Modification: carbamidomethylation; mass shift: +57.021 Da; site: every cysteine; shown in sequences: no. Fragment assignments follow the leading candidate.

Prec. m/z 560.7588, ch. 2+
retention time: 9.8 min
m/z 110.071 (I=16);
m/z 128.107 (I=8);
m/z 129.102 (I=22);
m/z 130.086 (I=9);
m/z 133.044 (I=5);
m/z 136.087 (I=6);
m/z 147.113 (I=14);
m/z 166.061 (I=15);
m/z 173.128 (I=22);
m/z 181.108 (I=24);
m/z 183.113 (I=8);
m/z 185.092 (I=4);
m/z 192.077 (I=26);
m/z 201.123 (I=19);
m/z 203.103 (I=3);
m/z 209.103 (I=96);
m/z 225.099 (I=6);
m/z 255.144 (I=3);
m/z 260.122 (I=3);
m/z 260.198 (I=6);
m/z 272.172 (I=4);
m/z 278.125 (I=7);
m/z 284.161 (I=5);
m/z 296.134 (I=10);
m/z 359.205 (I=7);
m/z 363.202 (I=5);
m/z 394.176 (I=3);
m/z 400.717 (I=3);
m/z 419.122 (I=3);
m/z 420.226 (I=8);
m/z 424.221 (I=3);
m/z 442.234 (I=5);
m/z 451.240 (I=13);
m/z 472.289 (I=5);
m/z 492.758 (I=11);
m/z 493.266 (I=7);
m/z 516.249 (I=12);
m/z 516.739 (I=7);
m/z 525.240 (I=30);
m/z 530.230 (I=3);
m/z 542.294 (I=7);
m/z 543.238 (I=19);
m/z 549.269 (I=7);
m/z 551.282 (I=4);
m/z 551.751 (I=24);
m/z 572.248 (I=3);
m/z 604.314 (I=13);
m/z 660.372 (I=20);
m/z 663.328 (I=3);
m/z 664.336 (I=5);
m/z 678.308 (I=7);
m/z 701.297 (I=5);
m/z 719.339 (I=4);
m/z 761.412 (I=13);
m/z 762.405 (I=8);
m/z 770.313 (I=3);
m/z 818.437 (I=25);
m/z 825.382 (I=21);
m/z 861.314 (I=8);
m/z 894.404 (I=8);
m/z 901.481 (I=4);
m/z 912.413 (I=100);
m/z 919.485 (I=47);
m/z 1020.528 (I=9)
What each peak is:
912.413 → y7
209.103 → b2
525.240 → y8²⁺
551.751 → p-H2O²⁺
181.108 → a2
129.102 → y1-H2O
825.382 → y6
110.071 → Imm-H
147.113 → y1
296.134 → b3
130.086 → y1-NH3
894.404 → y7-H2O
861.314 → b7
420.226 → y3
678.308 → y5
549.269 → y4
278.125 → b3-H2O
225.099 → int. HS
260.198 → y2
701.297 → b6
133.044 → Imm-C(cam)
572.248 → b5
419.122 → int. EEC
Candidate peptides:
1) AHSFEECLK: very high, 99%
Error: +1.0 ppm | Matched intensity: 53% | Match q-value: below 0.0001 | Observed mass: 1119.503 Da
Probable co-eluting peptide: VTTGTTSLSPR/2 at m/z 560.31, with b2 201.123, y2 272.172, y3 359.205, y4 472.289, y6 660.372, y7 761.412, y8 818.437, y9 919.485, y10 1020.528

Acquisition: Species: Scophthalmus maximus. Sample conditions: material: liver lipid droplets; time: 48 hours post-injection; treatment: PBS injection (control). Enzymatic digestion was performed using trypsin. For these measurements the instrument was Q Exactive HF and fragmentation was done by HCD.